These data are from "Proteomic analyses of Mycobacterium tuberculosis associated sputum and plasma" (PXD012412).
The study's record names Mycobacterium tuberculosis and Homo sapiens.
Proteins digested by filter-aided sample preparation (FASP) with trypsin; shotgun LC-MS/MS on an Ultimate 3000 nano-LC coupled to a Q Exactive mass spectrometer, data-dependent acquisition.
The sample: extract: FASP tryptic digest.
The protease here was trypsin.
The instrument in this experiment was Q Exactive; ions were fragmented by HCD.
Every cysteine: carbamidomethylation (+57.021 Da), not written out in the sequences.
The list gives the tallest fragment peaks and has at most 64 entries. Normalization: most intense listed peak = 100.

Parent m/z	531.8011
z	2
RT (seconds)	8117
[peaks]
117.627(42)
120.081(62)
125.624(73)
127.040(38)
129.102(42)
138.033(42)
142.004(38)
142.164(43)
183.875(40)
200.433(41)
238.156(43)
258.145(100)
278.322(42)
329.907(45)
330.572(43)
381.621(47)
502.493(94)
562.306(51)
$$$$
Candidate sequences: no confident match
Observed mass: 1061.588 Da